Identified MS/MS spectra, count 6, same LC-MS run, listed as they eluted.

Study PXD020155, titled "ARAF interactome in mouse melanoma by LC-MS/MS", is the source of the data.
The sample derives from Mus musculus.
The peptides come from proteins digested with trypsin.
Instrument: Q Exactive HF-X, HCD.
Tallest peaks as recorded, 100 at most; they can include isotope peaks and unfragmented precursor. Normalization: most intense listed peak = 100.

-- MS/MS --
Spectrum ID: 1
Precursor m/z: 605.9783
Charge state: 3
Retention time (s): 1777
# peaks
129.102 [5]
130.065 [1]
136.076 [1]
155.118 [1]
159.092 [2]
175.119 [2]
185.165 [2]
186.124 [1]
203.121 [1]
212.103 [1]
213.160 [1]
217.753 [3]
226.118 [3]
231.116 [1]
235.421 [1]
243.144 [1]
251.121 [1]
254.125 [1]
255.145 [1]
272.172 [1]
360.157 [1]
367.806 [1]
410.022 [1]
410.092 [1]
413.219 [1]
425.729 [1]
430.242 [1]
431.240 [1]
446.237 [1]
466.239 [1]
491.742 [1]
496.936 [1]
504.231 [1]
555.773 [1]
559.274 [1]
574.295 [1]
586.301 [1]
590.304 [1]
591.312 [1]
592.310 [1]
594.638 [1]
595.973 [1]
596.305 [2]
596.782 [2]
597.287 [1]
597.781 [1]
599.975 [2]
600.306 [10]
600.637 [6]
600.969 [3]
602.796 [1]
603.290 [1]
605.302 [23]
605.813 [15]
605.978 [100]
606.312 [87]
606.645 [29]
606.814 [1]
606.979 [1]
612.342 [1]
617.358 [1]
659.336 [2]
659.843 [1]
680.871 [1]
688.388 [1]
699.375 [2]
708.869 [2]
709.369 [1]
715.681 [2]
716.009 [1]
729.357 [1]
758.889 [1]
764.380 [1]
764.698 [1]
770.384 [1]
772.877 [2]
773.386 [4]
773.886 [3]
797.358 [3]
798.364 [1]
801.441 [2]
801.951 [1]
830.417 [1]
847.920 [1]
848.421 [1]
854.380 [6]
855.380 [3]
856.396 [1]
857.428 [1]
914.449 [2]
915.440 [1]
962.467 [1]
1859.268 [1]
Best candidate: NREVLSWGSGRQSSPR
Probability correct: 0.99
Marked peaks: 159.09 is immonium W; 175.12 is y(1); 185.17 is internal VL-28; 213.16 is internal VL; 254.13 is b(2)-17; 255.15 is y(2)-17; 272.17 is y(2); 446.24 is y(4); 466.24 is y(9)^2+; 559.27 is y(10)^2+; 574.30 is y(5); 599.98 is parent-18^3+; 600.31 is parent-17^3+; 600.64 is parent-17^3+ isotope; 600.97 is parent-17^3+ 2nd isotope; 602.80 is y(11)^2+; 605.98 is parent^3+; 606.31 is parent^3+ isotope; 606.65 is parent^3+ 2nd isotope; 606.98 is parent^3+ 3rd isotope; 612.34 is b(5); 659.34 is y(12)^2+; 659.84 is y(12)^2+ isotope; 699.38 is b(6); 708.87 is y(13)^2+; 709.37 is y(13)^2+ isotope; 729.36 is b(13)^2+; 764.38 is b(14)-17^2+; 770.38 is y(7)-17; 772.88 is b(14)^2+; 773.39 is y(14)^2+; 773.89 is y(14)^2+ isotope; 857.43 is y(8)-17; 914.45 is y(9)-17

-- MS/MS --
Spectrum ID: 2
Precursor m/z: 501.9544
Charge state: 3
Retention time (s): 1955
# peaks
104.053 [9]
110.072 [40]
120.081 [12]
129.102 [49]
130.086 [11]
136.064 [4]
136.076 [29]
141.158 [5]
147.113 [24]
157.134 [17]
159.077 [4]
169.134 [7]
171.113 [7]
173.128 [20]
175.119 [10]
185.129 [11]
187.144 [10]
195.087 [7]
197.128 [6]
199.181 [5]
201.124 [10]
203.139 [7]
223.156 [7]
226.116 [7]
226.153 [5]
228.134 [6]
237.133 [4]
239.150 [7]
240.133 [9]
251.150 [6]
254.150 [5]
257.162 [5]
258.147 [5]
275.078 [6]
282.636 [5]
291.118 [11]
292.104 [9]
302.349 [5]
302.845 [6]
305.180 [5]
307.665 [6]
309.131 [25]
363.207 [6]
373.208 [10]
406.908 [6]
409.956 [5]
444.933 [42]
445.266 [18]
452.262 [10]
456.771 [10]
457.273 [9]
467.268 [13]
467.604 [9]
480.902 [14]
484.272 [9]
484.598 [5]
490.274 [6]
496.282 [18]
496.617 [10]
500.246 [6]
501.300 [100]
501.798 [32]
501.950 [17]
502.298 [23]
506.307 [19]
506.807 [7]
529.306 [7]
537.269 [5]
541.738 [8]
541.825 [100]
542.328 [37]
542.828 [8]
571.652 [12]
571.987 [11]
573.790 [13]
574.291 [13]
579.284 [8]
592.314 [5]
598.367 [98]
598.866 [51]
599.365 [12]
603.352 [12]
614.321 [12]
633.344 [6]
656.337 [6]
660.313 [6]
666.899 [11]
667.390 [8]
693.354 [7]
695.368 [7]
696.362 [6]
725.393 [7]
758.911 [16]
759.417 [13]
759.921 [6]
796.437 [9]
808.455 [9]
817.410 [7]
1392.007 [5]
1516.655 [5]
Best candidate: NGHLAVVAPRLNSR
Probability correct: 0.90
Marked peaks: 110.07 is immonium H; 175.12 is y(1); 291.12 is b(3)-18; 292.10 is b(3)-17; 309.13 is b(3); 363.21 is y(6)-17^2+; 444.93 is y(12)^3+; 445.27 is y(12)^3+ isotope; 456.77 is y(8)^2+; 457.27 is y(8)^2+ isotope; 496.28 is parent-17^3+; 496.62 is parent-17^3+ isotope; 506.31 is y(9)^2+; 506.81 is y(9)^2+ isotope; 541.83 is y(10)^2+; 542.33 is y(10)^2+ isotope; 542.83 is y(10)^2+ 2nd isotope; 592.31 is b(6); 598.37 is y(11)^2+; 598.87 is y(11)^2+ isotope; 599.37 is y(11)^2+ 2nd isotope; 666.90 is y(12)^2+; 796.44 is y(7)-17

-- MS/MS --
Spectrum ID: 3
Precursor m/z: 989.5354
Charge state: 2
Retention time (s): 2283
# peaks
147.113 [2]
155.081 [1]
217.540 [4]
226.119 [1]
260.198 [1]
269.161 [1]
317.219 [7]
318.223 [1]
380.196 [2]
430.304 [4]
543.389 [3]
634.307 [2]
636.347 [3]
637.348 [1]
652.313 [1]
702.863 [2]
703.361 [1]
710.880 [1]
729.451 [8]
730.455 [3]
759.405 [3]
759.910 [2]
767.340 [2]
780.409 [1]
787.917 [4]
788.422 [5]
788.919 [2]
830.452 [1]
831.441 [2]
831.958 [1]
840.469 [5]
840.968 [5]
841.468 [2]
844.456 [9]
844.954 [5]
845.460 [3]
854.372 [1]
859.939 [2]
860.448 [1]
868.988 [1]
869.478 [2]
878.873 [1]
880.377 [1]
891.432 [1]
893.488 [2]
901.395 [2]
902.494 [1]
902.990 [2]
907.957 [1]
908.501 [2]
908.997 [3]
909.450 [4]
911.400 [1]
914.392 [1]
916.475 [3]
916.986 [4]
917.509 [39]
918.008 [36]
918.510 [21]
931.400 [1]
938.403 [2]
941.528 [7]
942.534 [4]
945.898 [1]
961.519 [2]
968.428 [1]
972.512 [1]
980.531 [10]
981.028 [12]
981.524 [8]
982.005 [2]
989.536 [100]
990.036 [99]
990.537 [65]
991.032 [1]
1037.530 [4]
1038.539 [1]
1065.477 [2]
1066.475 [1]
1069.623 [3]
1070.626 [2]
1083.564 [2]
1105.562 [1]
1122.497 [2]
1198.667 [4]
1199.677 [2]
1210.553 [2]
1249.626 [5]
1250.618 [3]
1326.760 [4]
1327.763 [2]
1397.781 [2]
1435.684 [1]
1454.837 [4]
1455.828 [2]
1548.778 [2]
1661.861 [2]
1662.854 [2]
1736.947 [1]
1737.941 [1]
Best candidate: GSPGPQGAKEKPDGELLGIK
Probability correct: 0.99
Marked peaks: 147.11 is y(1); 155.08 is internal PG; 226.12 is internal PQ; 260.20 is y(2); 317.22 is y(3); 318.22 is y(3) isotope; 380.20 is internal PGPQ; 430.30 is y(4); 543.39 is y(5); 634.31 is b(8)-18; 652.31 is b(8); 729.45 is y(7); 730.46 is y(7) isotope; 780.41 is b(9); 831.44 is b(17)^2+; 831.96 is y(16)-17^2+; 840.47 is y(16)^2+; 840.97 is y(16)^2+ isotope; 841.47 is y(16)^2+ 2nd isotope; 859.94 is b(18)^2+; 860.45 is b(18)^2+ isotope; 868.99 is y(17)^2+; 891.43 is b(10)-18; 907.96 is b(19)-17^2+; 908.50 is y(18)-18^2+; 909.00 is y(18)-17^2+; 909.45 is b(10); 916.48 is b(19)^2+; 917.51 is y(18)^2+; 918.01 is y(18)^2+ isotope; 918.51 is y(18)^2+ 2nd isotope; 941.53 is y(9); 942.53 is y(9) isotope; 980.53 is parent-18^2+; 981.03 is parent-18^2+ isotope; 981.52 is parent-18^2+ 2nd isotope; 989.54 is parent^2+; 990.04 is parent^2+ isotope; 990.54 is parent^2+ 2nd isotope; 991.03 is parent^2+ 3rd isotope; 1037.53 is b(11); 1038.54 is b(11) isotope; 1069.62 is y(10); 1070.63 is y(10) isotope; 1198.67 is y(11); 1199.68 is y(11) isotope; 1249.63 is b(13); 1326.76 is y(12); 1327.76 is y(12) isotope; 1397.78 is y(13); 1435.68 is b(15); 1454.84 is y(14); 1455.83 is y(14) isotope; 1548.78 is b(16); 1661.86 is b(17); 1662.85 is b(17) isotope; 1736.95 is y(17); 1737.94 is y(17) isotope

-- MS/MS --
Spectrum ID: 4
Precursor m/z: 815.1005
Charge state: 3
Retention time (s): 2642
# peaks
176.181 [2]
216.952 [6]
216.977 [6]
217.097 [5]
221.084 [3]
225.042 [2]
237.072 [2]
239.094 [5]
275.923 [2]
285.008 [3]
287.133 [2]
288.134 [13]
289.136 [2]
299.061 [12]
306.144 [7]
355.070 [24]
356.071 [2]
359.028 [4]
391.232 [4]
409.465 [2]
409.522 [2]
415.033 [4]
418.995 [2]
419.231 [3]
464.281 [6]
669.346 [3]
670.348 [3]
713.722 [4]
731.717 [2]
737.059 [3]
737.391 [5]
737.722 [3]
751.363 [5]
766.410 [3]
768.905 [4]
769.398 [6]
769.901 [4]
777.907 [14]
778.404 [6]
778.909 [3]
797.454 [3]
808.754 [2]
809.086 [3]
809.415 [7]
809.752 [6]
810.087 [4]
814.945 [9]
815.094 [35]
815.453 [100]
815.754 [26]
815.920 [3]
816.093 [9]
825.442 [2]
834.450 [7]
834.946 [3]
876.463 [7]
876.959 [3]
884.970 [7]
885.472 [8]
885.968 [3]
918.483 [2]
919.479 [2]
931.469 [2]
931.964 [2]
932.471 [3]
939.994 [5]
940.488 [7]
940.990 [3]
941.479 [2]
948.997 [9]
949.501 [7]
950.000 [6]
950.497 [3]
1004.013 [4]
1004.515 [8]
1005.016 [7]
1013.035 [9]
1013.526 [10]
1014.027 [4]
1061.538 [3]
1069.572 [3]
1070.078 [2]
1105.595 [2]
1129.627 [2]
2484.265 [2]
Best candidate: FSALQQTLPAENTDNRRVVQR
Probability correct: 0.90
Marked peaks: 217.10 is b(2)-18; 288.13 is b(3)-18; 289.14 is b(3)-18 isotope; 306.14 is b(3); 391.23 is a(4); 419.23 is b(4); 464.28 is y(7)^2+; 737.06 is y(19)^3+; 737.39 is y(19)^3+ isotope; 737.72 is y(19)^3+ 2nd isotope; 768.91 is y(13)-18^2+; 769.40 is y(13)-17^2+; 769.90 is y(13)-17^2+ isotope; 777.91 is y(13)^2+; 778.40 is y(13)^2+ isotope; 778.91 is y(13)^2+ 2nd isotope; 809.42 is parent-17^3+; 809.75 is parent-17^3+ isotope; 810.09 is parent-17^3+ 2nd isotope; 815.09 is parent^3+; 825.44 is y(14)-18^2+; 834.45 is y(14)^2+; 834.95 is y(14)^2+ isotope; 876.46 is y(15)-17^2+; 876.96 is y(15)-17^2+ isotope; 884.97 is y(15)^2+; 885.47 is y(15)^2+ isotope; 885.97 is y(15)^2+ 2nd isotope; 939.99 is y(16)-18^2+; 940.49 is y(16)-17^2+; 940.99 is y(16)-17^2+ isotope; 949.00 is y(16)^2+; 949.50 is y(16)^2+ isotope; 950.00 is y(16)^2+ 2nd isotope; 950.50 is y(16)^2+ 3rd isotope; 1004.01 is y(17)-18^2+; 1004.52 is y(17)-17^2+; 1005.02 is y(17)-17^2+ isotope; 1013.04 is y(17)^2+; 1069.57 is y(18)^2+; 1070.08 is y(18)^2+ isotope

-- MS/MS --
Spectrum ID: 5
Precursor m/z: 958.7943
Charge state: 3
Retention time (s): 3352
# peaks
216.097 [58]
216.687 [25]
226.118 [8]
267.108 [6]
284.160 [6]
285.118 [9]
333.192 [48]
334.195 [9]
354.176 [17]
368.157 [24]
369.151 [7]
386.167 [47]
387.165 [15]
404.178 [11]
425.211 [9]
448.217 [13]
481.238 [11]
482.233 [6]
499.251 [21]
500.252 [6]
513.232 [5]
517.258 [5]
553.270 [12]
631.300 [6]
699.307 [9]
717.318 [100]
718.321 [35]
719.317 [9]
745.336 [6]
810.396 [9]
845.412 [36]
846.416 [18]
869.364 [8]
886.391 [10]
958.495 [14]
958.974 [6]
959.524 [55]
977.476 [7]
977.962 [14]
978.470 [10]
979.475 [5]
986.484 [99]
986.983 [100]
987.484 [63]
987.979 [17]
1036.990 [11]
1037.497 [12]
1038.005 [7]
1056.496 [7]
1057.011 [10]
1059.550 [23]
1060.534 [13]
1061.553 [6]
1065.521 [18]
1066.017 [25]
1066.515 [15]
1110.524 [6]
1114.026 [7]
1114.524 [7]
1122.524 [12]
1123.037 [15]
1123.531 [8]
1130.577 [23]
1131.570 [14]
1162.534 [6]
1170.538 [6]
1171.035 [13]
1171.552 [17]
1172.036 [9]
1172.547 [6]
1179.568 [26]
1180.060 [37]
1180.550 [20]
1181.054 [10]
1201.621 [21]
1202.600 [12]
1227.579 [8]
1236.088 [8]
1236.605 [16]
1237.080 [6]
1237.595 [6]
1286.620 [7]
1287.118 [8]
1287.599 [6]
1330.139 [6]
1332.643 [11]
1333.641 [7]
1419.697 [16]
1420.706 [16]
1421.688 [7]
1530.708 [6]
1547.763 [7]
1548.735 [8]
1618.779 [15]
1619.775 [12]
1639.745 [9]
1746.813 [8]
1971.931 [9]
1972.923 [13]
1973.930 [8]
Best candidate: NTSTINNGTPQQAQSMAATIKPGDDWK
Probability correct: 0.99
Marked peaks: 216.10 is b(2); 226.12 is internal PQ; 285.12 is b(3)-18; 333.19 is y(2); 334.20 is y(2) isotope; 354.18 is internal PQQ; 386.17 is b(4)-18; 404.18 is b(4); 425.21 is internal PQQA; 448.22 is y(3); 499.25 is b(5)-18; 500.25 is b(5)-18 isotope; 517.26 is b(5); 553.27 is internal PQQAQ; 631.30 is b(6); 699.31 is y(6)-18; 717.32 is y(6); 718.32 is y(6) isotope; 745.34 is b(7); 845.41 is y(7); 846.42 is y(7) isotope; 886.39 is b(9)-17; 977.48 is y(18)-18^2+; 977.96 is y(18)-17^2+; 978.47 is y(18)-17^2+ isotope; 986.48 is y(18)^2+; 986.98 is y(18)^2+ isotope; 987.48 is y(18)^2+ 2nd isotope; 987.98 is y(18)^2+ 3rd isotope; 1036.99 is y(19)^2+; 1037.50 is y(19)^2+ isotope; 1038.01 is y(19)^2+ 2nd isotope; 1056.50 is y(20)-18^2+; 1057.01 is y(20)-17^2+; 1059.55 is y(9); 1065.52 is y(20)^2+; 1066.02 is y(20)^2+ isotope; 1066.52 is y(20)^2+ 2nd isotope; 1110.52 is b(11)-18; 1114.03 is y(21)-17^2+; 1114.52 is y(21)-17^2+ isotope; 1122.52 is y(21)^2+; 1130.58 is y(10); 1131.57 is y(10) isotope; 1170.54 is y(22)-18^2+; 1171.04 is y(22)-17^2+; 1179.57 is y(22)^2+; 1180.06 is y(22)^2+ isotope; 1201.62 is y(11); 1227.58 is y(23)-17^2+; 1236.09 is y(23)^2+; 1286.62 is y(24)^2+; 1287.12 is y(24)^2+ isotope; 1330.14 is y(25)^2+; 1332.64 is y(12); 1333.64 is y(12) isotope; 1419.70 is y(13); 1420.71 is y(13) isotope; 1530.71 is y(14)-17; 1547.76 is y(14); 1618.78 is y(15); 1619.78 is y(15) isotope; 1746.81 is y(16); 1971.93 is y(18); 1972.92 is y(18) isotope; 1973.93 is y(18) 2nd isotope

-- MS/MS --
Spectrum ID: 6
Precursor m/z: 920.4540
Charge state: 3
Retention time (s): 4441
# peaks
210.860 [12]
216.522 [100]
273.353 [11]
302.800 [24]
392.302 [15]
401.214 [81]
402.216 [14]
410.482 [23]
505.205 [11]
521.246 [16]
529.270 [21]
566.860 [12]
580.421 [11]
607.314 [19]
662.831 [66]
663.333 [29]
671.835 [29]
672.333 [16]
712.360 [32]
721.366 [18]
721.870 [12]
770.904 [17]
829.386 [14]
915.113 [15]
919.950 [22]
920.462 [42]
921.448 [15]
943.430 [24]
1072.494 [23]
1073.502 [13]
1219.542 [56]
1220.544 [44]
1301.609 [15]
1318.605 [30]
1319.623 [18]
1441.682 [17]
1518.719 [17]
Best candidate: GFIKDVHEDSLTVVFENNWQPER
Probability correct: 0.90
Marked peaks: 401.21 is y(3); 402.22 is y(3) isotope; 505.21 is internal FENN; 521.25 is b(9)^2+; 529.27 is y(4); 662.83 is b(12)-18^2+; 663.33 is b(12)-18^2+ isotope; 671.84 is b(12)^2+; 672.33 is b(12)^2+ isotope; 712.36 is b(13)-18^2+; 721.37 is b(13)^2+; 721.87 is b(13)^2+ isotope; 770.90 is b(14)^2+; 829.39 is y(6); 943.43 is y(7); 1072.49 is y(8); 1073.50 is y(8) isotope; 1219.54 is y(9); 1220.54 is y(9) isotope; 1301.61 is y(10)-17; 1318.61 is y(10); 1518.72 is y(12)